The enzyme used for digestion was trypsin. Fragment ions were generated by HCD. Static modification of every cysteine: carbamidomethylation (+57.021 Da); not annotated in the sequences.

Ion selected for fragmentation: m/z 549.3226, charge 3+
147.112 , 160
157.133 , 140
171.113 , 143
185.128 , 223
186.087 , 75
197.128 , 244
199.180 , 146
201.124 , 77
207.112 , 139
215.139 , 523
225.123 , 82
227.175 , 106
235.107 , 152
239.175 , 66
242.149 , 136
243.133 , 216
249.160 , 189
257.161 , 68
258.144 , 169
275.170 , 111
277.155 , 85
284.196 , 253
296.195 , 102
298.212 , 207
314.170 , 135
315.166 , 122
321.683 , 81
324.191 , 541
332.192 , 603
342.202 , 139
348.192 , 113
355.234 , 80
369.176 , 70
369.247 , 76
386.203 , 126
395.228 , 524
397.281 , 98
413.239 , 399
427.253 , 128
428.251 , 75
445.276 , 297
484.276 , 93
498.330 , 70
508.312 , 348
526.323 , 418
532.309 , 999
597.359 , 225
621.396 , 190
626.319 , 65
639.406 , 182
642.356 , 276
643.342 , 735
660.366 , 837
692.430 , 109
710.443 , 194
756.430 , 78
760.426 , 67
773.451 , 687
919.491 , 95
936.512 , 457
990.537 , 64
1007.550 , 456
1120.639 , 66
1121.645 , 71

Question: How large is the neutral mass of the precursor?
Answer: 1644.946 Da, obtained as 3 × (m/z − 1.00728).

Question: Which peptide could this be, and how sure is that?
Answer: EIVALIAYLQSLGQK - almost certain, 99%

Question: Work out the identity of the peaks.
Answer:
147.112	y1
157.133	internal AL-CO
171.113	internal VA
185.128	internal AL
186.087	internal GQ
199.180	internal LI-CO
201.124	internal SL
207.112	internal AY-CO
215.139	a2
225.123	b2-H2O
227.175	internal LI
235.107	internal AY
242.149	internal LQ
243.133	b2
249.160	internal YL-CO
257.161	y2-H2O
258.144	y2-NH3
275.170	y2
277.155	internal YL
284.196	internal IVA
298.212	internal ALI
315.166	y3-NH3
321.683	y6-H2O²⁺
324.191	b3-H2O
332.192	y3
342.202	b3
348.192	internal IAY
369.247	internal ALIA
386.203	internal QSLG
395.228	b4-H2O
397.281	internal IVAL
413.239	b4
428.251	y4-NH3
445.276	y4
498.330	a5
508.312	b5-H2O
526.323	b5
532.309	y5
621.396	b6-H2O
639.406	b6
642.356	y6-H2O
643.342	y6-NH3
660.366	y6
692.430	b7-H2O
710.443	b7
756.430	y7-NH3
773.451	y7
919.491	y8-NH3
936.512	y8
1007.550	y9
1120.639	y10
1121.645	y10 M+1

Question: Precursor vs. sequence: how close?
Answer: With a calculated m/z of 549.3223, the error comes to +0.6 ppm.